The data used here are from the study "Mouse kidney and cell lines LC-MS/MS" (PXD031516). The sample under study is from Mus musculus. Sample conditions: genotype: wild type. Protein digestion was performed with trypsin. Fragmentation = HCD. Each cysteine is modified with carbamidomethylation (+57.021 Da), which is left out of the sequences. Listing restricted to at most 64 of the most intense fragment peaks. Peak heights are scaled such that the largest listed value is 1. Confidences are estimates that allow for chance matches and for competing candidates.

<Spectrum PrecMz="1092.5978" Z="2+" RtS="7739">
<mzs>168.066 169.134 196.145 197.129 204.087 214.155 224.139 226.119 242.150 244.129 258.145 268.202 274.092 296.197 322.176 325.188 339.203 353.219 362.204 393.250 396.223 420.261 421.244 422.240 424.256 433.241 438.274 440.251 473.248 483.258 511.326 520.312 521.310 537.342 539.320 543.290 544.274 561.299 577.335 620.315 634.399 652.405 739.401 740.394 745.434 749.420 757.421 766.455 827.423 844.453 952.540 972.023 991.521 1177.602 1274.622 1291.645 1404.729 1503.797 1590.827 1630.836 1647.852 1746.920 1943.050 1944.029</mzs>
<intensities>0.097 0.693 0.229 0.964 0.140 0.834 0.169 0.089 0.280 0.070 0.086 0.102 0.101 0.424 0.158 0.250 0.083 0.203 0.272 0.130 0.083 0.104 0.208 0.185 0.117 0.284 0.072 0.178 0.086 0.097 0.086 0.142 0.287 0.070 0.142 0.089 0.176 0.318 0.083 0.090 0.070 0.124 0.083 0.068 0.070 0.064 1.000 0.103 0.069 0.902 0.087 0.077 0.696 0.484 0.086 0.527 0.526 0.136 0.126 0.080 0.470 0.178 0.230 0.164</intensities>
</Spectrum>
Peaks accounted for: y(3) at 362.204, y(4) at 433.241, y(5) at 561.299, y(7) at 757.421, y(8) at 844.453, y(9) at 991.521, y(10) at 1177.602, y(11) at 1291.645, y(12) at 1404.729, y(13) at 1503.797, y(14) at 1590.827, y(15) at 1647.852, y(16) at 1746.920, y(18) at 1943.050, y(18)++ at 972.023, b(2) at 242.150, b(3) at 339.203, b(4) at 438.274, b(5) at 537.342, y(2)-NH3 at 258.145, y(5)-H2O at 543.290, y(5)-NH3 at 544.274, y(7)-NH3 at 740.394, y(8)-NH3 at 827.423, y(11)-NH3 at 1274.622, y(15)-NH3 at 1630.836, b(2)-H2O at 224.139, b(3)-NH3 at 322.176, b(4)-H2O at 420.261, b(4)-NH3 at 421.244, b(5)-NH3 at 520.312, b(6)-NH3 at 577.335, a(2) at 214.155, int. PV-CO at 169.134, int. PV at 197.129, int. VGS-H2O at 226.119, int. VGS at 244.129, int. PVV at 296.197, int. PVQ at 325.188, int. PVVG at 353.219, int. PVQA at 396.223, int. PVVGS at 440.251, int. PVQAS at 483.258, int. PVVGSV at 539.320
Candidates:
1. QIPVVGSVLNWFSPVQASQK | 0.99
Modified residues: none
Chemical formula: C101H158N26O28
Mass error: +3.3 ppm
Matched intensity: 84%
Backbone bonds with an ion: 15 of 19
From protein: Pyridoxal-dependent decarboxylase domain-containing protein 1 (Pdxdc1, Q99K01)
Protein's organism: Mus musculus
Precursor neutral mass: 2183.181 Da